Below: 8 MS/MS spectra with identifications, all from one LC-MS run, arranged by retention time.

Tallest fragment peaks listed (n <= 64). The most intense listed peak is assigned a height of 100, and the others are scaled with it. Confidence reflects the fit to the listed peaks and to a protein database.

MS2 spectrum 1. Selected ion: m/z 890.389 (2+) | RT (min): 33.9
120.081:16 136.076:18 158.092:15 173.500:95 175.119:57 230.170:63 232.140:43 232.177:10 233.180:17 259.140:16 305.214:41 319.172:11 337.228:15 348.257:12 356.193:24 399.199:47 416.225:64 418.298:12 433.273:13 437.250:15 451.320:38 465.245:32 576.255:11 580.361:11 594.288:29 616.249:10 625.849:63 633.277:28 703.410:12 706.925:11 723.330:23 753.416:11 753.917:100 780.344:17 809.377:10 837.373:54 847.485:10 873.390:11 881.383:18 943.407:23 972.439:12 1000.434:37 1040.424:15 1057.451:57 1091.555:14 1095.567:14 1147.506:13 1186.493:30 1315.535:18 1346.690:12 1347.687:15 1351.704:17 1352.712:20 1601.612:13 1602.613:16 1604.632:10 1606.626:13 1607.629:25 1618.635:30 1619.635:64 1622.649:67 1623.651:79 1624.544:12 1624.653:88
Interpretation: (+304.21)-C(+57.02)EENYFGC(+57.02)PSGR, 99%
Calculated monoisotopic mass: 1778.7677 Da
Assigned peaks:
416.225	y(4)
175.119	y(1)
1057.451	y(9)
837.373	b(4)
399.199	y(4)-NH3
232.140	y(2)
305.214	cleaved tag
1000.434	b(5)
465.245	b(1)
1186.493	y(10)
594.288	b(2)
633.277	y(6)
723.330	b(3)
943.407	y(8)
881.383	precursor-H2O++
1315.535	y(11)
136.076	immonium Y
780.344	y(7)
120.081	immonium F
1040.424	y(9)-NH3
437.250	a(1)
158.092	y(1)-NH3
1147.506	b(6)
972.439	a(5)
576.255	y(5)
319.172	y(3)
809.377	a(4)
616.249	y(6)-NH3

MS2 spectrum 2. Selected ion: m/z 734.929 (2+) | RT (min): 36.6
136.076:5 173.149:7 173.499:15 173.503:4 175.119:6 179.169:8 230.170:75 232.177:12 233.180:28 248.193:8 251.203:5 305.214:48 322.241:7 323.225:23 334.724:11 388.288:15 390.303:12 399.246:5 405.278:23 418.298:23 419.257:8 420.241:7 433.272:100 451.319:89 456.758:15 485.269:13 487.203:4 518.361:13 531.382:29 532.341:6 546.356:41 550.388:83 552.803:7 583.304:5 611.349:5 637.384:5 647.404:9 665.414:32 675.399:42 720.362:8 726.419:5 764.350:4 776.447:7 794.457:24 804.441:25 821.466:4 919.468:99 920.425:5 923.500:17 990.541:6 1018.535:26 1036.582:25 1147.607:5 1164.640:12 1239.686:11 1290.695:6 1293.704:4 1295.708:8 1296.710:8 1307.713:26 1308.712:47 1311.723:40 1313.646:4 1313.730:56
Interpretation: (+304.21)-QLEEDVK(+304.21), 99%
Calculated monoisotopic mass: 1467.8430 Da; Species: Rattus norvegicus
Assigned peaks:
433.272	b(1)
919.468	b(5)
451.319	y(1)
550.388	y(2)
305.214	cleaved tag
675.399	b(3)
546.356	b(2)
665.414	y(3)
1018.535	b(6)
1036.582	y(6)
804.441	b(4)
794.457	y(4)
405.278	a(1)
923.500	y(5)
518.361	a(2)
647.404	a(3)
776.447	y(4)-H2O
990.541	a(6)
726.419	precursor-NH3++
487.203	int(LEED)

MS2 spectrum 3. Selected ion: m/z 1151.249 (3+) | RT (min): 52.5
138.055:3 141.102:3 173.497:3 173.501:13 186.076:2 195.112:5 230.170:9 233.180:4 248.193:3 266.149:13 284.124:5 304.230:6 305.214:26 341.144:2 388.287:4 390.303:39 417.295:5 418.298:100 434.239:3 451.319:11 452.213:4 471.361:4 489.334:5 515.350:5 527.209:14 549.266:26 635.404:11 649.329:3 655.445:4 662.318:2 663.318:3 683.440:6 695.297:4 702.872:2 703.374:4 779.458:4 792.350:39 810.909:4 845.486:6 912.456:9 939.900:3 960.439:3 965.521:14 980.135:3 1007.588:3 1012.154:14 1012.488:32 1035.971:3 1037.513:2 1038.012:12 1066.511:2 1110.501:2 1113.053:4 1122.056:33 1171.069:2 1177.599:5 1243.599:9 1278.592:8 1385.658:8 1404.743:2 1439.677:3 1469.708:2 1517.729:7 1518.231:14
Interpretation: (+304.21)-LPPAPADGADPAPVEESEARPDGEGSPSK(+304.21), 90%
Calculated monoisotopic mass: 3450.7400 Da; Species: Rattus norvegicus
Assigned peaks:
418.298	b(1)
390.303	a(1)
1122.056	y(19)++
1012.488	y(28)+++ M+1
305.214	cleaved tag
549.266	int(PPAPAD)
1518.231	y(28)++ M+1
527.209	int(PADGAD)
965.521	y(7)
1012.154	y(28)+++
266.149	int(PPA)
1038.012	y(17)++
451.319	y(1)
635.404	y(3)
1243.599	y(22)++
1517.729	y(28)++
683.440	b(4)
1177.599	y(9)
284.124	int(PAD)
515.350	b(2)
195.112	int(PP)
452.213	int(PAPAD)
1113.053	y(19)-H2O++
779.458	y(5)
655.445	a(4)
810.909	y(13)++
434.239	int(PPAPA)
341.144	int(PADG)
702.872	y(11)++
1404.743	y(11)

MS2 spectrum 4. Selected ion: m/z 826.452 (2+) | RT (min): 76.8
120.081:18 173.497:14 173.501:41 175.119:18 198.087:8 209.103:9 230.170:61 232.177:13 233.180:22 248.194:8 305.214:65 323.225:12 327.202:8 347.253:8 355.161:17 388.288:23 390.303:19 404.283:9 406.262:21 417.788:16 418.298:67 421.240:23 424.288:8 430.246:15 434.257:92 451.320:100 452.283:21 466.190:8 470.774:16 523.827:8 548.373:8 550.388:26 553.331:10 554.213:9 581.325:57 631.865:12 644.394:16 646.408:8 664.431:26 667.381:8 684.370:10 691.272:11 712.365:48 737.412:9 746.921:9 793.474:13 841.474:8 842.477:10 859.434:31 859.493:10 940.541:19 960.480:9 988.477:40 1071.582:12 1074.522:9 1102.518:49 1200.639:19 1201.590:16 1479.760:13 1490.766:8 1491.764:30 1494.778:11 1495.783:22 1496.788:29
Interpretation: (+304.21)-EFMFENVK(+304.21), 99%
Calculated monoisotopic mass: 1650.8937 Da; Species: Rattus norvegicus
Assigned peaks:
451.320	y(1)
434.257	b(1)
305.214	cleaved tag
581.325	b(2)
1102.518	b(6)
712.365	b(3)
988.477	b(5)
859.434	b(4)
664.431	y(3)
550.388	y(2)
406.262	a(1)
1200.639	y(7)-H2O
940.541	y(5)
120.081	immonium F
470.774	y(5)++
1201.590	b(7)
793.474	y(4)
1071.582	y(6)
684.370	a(3)
553.331	a(2)
1074.522	a(6)
960.480	a(5)

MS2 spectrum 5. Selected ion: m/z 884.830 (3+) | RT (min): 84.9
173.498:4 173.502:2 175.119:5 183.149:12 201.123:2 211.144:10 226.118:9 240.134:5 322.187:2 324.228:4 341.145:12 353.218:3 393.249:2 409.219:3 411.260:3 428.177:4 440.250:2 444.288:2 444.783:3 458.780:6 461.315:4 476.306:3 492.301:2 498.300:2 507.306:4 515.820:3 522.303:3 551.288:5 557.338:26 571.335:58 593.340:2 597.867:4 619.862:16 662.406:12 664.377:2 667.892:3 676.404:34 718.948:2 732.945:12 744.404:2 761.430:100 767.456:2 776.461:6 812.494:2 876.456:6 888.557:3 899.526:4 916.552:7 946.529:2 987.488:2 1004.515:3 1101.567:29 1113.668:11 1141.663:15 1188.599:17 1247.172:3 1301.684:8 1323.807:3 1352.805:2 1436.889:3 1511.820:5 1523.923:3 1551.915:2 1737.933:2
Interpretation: (+304.21)-RPGTLSPQPLLSPQDPAALSFR, 99%
Calculated monoisotopic mass: 2651.4720 Da; Species: Rattus norvegicus
Assigned peaks:
761.430	y(7)
571.335	b(8)++
676.404	b(10)++
1101.567	y(10)
1188.599	y(11)
619.862	b(9)++
1141.663	b(8)
732.945	b(11)++
183.149	int(PL-CO)
341.145	int(PQD)
1113.668	a(8)
211.144	int(PL)
226.118	int(PQ)
1301.684	y(12)
916.552	b(6)
776.461	b(12)++
876.456	y(8)
458.780	b(6)++
175.119	y(1)
240.134	int(PAA)
551.288	y(10)++
1511.820	y(14)
461.315	b(1)
899.526	b(6)-NH3
507.306	b(7)++
428.177	int(SPQD)
324.228	int(PLL)
409.219	y(3)
888.557	a(6)
411.260	int(PLLS)
667.892	b(10)-NH3++
1523.923	a(12)
1004.515	y(9)
353.218	int(PAAL)
522.303	y(4)
744.404	y(7)-NH3
946.529	b(15)++
767.456	b(12)-H2O++
1551.915	b(12)
812.494	b(5)-NH3
593.340	y(5)
498.300	b(7)-H2O++
440.250	int(PAALS)
987.488	y(9)-NH3
664.377	y(6)
201.123	int(LS)
322.187	y(2)

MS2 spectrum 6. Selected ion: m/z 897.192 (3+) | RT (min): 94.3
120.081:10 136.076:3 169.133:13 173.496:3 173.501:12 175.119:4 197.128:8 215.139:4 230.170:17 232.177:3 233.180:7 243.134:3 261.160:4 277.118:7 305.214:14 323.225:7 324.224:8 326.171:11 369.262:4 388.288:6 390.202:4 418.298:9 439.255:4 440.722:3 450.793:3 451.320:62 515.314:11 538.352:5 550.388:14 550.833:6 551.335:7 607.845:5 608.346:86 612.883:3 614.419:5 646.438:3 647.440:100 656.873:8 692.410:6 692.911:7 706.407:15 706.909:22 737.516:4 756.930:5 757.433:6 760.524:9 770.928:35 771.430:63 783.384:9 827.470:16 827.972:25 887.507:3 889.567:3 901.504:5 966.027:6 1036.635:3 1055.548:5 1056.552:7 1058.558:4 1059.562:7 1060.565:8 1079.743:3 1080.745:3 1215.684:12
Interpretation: (+304.21)-K(+304.21)YEADPVELFEIPVK(+304.21), 99%
Calculated monoisotopic mass: 2688.5560 Da
Assigned peaks:
647.440	y(3)
608.346	b(5)++
771.430	b(8)++ M+1
451.320	y(1)
770.928	b(8)++
827.972	b(9)++ M+1
706.909	b(7)++ M+1
827.470	b(9)++
706.407	b(7)++
305.214	cleaved tag
550.388	y(2)
169.133	int(PV-CO)
1215.684	b(5)
515.314	b(3)++
326.171	int(PVE)
120.081	immonium F
760.524	y(4)
656.873	b(6)++
324.224	y(3)++
197.128	int(PV)
277.118	int(FE)
551.335	b(4)++ M+1
550.833	b(4)++
390.202	int(ELF)
439.255	int(PVEL)
369.262	b(1)++
261.160	int(LF)
737.516	b(1)
215.139	int(EL-CO)
450.793	b(2)++
889.567	y(5)
136.076	immonium Y
243.134	int(EL)
1036.635	y(6)

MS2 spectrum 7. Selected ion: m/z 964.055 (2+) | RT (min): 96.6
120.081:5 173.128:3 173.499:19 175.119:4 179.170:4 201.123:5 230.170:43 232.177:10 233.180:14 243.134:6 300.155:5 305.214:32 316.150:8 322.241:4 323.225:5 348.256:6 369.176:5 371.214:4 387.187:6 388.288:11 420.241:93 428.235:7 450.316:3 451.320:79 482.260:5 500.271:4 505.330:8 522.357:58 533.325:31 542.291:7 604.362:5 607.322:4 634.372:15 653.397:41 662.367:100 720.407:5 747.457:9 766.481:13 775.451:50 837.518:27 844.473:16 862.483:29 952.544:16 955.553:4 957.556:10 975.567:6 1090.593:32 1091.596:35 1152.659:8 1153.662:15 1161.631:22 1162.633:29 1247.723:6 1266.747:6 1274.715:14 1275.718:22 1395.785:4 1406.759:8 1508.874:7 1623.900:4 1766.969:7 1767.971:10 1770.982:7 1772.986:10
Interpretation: (+304.21)-DLEISIDALMAK(+304.21), 99%
Calculated monoisotopic mass: 1926.0993 Da
Assigned peaks:
662.367	b(3)
420.241	b(1)
451.320	y(1)
522.357	y(2)
775.451	b(4)
653.397	y(3)
1091.596	b(7) M+1
1090.593	b(7)
305.214	cleaved tag
533.325	b(2)
862.483	b(5)
1162.633	b(8) M+1
837.518	y(5)
1161.631	b(8)
952.544	y(6)
844.473	b(5)-H2O
634.372	a(3)
1274.715	b(9)
766.481	y(4)
957.556	b(6)-H2O
747.457	a(4)
505.330	a(2)
1152.659	y(8)
316.150	int(SID)
975.567	b(6)
1247.723	y(9)-H2O
243.134	int(LE)
387.187	int(SIDA)
300.155	int(IDA)
201.123	int(IS)
173.128	int(IS-CO)

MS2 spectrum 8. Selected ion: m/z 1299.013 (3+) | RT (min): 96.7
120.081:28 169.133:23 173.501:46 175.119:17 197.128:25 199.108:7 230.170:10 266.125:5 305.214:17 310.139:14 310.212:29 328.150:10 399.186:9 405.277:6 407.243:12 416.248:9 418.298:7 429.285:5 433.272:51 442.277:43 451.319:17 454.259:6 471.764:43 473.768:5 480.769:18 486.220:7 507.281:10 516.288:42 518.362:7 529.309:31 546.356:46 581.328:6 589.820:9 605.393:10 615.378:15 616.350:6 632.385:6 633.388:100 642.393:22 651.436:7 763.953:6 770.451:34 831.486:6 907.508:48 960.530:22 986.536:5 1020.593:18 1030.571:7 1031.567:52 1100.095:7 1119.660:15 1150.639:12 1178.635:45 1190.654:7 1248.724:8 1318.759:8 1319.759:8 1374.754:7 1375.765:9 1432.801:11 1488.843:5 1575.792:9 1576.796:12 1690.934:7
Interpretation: (+304.21)-QLSPTEAFPVLVGDMDNSGSLNAQVIHQLSPGLR, 99%
Calculated monoisotopic mass: 3894.0270 Da; Species: Rattus norvegicus
Assigned peaks:
633.388	b(3)
1031.567	b(7)
433.272	b(1)
907.508	y(8)
546.356	b(2)
1178.635	b(8)
442.277	y(4)
770.451	y(7)
529.309	y(5)
310.212	int(PVL)
120.081	immonium F
197.128	int(PV)
169.133	int(PV-CO)
960.530	b(6)
642.393	y(6)
1020.593	y(9)
305.214	cleaved tag
175.119	y(1)
615.378	b(3)-H2O
1119.660	y(10)
310.139	int(PTE-H2O)
1150.639	a(8)
1432.801	y(13)
328.150	int(PTE)
605.393	a(3)
1375.765	b(10) M+1
399.186	int(PTEA)
1319.759	y(12) M+1
1318.759	y(12)
1374.754	b(10)
518.362	a(2)
199.108	int(PT)
831.486	b(5)
454.259	y(8)++
581.328	int(PVLVGD)
405.277	a(1)
266.125	int(HQ)

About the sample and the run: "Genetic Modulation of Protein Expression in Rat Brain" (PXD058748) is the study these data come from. The sample analysed here came from Rattus norvegicus. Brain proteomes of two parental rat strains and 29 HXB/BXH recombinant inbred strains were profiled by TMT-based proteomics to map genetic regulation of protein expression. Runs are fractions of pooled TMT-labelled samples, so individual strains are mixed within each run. Sample conditions: material: whole brain. The protease here was trypsin. The instrument was Orbitrap Fusion, and the fragmentation method was HCD.